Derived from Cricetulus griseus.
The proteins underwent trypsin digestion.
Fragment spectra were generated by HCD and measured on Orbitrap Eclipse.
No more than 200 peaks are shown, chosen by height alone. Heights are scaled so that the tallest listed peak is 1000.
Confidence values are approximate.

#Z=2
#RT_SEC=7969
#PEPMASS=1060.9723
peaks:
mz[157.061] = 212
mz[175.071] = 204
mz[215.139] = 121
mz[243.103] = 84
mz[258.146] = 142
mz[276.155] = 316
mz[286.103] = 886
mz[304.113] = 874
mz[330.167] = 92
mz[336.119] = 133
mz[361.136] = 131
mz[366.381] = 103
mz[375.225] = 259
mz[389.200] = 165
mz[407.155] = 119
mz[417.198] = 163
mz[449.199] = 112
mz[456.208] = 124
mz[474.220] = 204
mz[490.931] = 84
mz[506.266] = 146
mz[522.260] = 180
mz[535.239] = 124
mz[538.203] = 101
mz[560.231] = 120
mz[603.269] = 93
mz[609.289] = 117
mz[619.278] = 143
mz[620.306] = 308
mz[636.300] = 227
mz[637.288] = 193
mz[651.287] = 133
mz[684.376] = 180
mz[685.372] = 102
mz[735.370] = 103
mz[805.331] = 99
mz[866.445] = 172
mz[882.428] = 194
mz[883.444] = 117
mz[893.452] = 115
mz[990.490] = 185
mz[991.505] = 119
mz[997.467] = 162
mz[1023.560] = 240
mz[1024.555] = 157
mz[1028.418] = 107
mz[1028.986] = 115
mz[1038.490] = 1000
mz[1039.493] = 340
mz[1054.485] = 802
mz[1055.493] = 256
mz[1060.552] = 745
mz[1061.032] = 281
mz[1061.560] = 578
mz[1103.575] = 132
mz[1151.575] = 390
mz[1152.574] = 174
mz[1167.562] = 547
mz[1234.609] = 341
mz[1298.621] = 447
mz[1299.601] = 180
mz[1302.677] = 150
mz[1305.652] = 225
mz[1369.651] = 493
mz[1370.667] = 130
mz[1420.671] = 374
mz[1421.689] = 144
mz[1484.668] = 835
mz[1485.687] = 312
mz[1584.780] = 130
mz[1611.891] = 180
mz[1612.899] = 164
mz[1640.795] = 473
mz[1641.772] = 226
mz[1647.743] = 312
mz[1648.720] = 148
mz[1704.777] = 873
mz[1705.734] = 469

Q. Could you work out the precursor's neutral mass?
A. By the relation M = (m/z − 1.00728) × 2, M is 2119.930 Da.

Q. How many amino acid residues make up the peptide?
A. Its length is 19 residues.

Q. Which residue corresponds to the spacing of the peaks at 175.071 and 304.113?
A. The gap amounts to 129.042; the matching residue is glutamate (E) at residue mass 129.043.

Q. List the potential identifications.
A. SSEIGYDAMLGDFVNM(ox)VEK 0.98

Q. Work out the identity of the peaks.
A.
286.103: b3-H2O
304.113: b3
1704.777: y15
1484.668: y13
1054.485: y9
1167.562: y10
1369.651: y12
1298.621: y11
1420.671: y13-CH4SO
1234.609: y11-CH4SO
276.155: y2
1647.743: y14
375.225: y3
1055.493: y9 M+1
636.300: y5
1305.652: y12-CH4SO
157.061: b2-H2O
474.220: b5
175.071: b2
882.428: y7
637.288: b6
990.490: y9-CH4SO
522.260: y4
389.200: a4
417.198: b4
997.467: y8
619.278: b6-H2O
258.146: y2-H2O
336.119: int GYD
1103.575: y10-CH4SO
456.208: b5-H2O
407.155: int GYDA
609.289: a6
1028.986: precursor-CH4SO^2
735.370: y6
805.331: b8-H2O
330.167: int SEI

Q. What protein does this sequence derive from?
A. 60 kDa heat shock protein, mitochondrial (HSPD1, P18687), residues 498 to 516 (other genes whose proteins hold it: 2).

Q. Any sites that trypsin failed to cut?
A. Missed cleavages: none.

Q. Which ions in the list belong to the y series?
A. y2, y3, y4, y5, y6, y7, y8, y9, y10, y11, y12, y13, y14 and y15.

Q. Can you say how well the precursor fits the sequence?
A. The mass error is -6.7 ppm, as the calculated m/z is 1060.9794.